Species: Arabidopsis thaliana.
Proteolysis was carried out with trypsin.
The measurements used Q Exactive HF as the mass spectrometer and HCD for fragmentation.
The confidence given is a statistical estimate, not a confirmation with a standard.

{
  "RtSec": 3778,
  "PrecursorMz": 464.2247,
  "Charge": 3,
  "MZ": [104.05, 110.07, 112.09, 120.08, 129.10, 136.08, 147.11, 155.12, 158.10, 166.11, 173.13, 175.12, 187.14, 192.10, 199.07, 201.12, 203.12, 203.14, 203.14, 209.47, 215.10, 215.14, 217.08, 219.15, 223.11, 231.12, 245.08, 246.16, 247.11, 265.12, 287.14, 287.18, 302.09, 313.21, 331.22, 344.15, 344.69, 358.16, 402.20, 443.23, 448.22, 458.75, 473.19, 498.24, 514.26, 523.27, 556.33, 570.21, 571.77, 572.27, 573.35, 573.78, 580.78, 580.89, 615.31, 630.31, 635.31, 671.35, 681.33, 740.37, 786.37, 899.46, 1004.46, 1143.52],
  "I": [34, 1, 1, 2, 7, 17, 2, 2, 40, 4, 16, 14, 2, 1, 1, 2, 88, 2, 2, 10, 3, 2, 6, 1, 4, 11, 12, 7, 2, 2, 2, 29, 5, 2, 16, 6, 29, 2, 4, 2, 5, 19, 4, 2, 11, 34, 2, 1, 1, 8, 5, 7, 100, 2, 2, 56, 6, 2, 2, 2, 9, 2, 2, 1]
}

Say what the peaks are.
175.12: y1+ | 331.22: y2+ | 166.11: y2++ | 573.35: y4+ | 287.18: y4++ | 344.69: y5++ | 402.20: y6++ | 458.75: y7++ | 523.27: y8++ | 580.78: y9++ | 630.31: y10++ | 231.12: b2+ | 313.21: y2-H2O+ | 556.33: y4-NH3+ | 671.35: y5-NH3+ | 786.37: y6-NH3+ | 899.46: y7-NH3+ | 514.26: y8-H2O++ | 1143.52: y9-NH3+ | 571.77: y9-H2O++ | 572.27: y9-NH3++ | 203.12: a2+ | 215.10: int VD | 217.08: int DE-CO | 245.08: int DE | 344.15: int VDE | 358.16: int DEL | 473.19: int DELD | 104.05: imm M | 112.09: imm R-NH3

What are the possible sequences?
MVDELDDLERR
Confidence in the match: near certain, 99%

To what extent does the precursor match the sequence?
The theoretical m/z is 464.2259, which gives an error of -2.6 ppm.